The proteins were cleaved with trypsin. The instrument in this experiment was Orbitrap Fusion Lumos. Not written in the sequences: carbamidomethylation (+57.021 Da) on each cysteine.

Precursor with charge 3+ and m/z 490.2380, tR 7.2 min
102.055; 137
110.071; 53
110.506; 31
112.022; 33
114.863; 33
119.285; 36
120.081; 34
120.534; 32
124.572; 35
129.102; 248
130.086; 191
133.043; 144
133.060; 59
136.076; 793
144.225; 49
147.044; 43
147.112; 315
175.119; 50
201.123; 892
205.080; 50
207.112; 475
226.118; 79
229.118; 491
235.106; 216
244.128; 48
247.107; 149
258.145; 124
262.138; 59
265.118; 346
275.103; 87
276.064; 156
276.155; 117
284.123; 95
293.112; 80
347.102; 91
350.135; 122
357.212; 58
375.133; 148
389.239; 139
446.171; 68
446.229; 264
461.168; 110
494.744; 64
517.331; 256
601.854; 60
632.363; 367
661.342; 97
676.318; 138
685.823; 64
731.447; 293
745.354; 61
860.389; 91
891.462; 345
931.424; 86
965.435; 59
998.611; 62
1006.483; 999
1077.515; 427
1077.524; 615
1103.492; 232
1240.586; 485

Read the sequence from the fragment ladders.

The precursor at m/z 490.2380, charge 3+, has a neutral mass of 1467.692 Da.

Here is the y series, read from the C-terminus and starting from water plus a proton (19.018):
y1 147.112: +128.094 = K
y2 276.155: +129.043 = E
y3 389.239: +113.084 = L/I
y4 517.331: +128.092 = K
y5 632.363: +115.032 = D
y7 891.462: +259.099 = possibly C(+57.02) + V, or M + Q (order not shown)
y8 1006.483: +115.021 = D
y9 1077.524: +71.041 = A
y10 1240.586: +163.062 = Y
From the last y ion to the whole peptide (MH+): 228.11 = possibly D + L/I, or E + V (order not shown)

These steps get as far as [228.11]YAD[259.099]DKLEK, leaving the gaps open. Each L may be isoleucine.

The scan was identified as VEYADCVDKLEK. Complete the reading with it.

VE accounts for the 228.11 gap (calc. 228.111).
C(+57.02)V accounts for the 259.099 gap (calc. 259.099).
The peptide's calculated mass is 1467.692 Da.

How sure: 99%
Peak identities:
- 102.055: imm. E
- 129.102: y1-H2O
- 130.086: y1-NH3
- 133.043: imm. C(cam)
- 136.076: imm. Y
- 147.112: y1
- 201.123: a2
- 207.112: int YA-CO
- 229.118: b2
- 235.106: int YA
- 244.128: int DK
- 258.145: y2-H2O
- 265.118: int EY-CO
- 275.103: int EY-H2O
- 276.064: int DC
- 276.155: y2
- 293.112: int EY
- 347.102: int ADC
- 350.135: int YAD
- 357.212: y6-H2O 2+
- 375.133: int DCV
- 389.239: y3
- 446.171: int ADCV
- 446.229: y7 2+
- 494.744: y8-H2O 2+
- 517.331: y4
- 632.363: y5
- 676.318: y11-H2O 2+
- 891.462: y7
- 1006.483: y8
- 1077.524: y9
- 1240.586: y10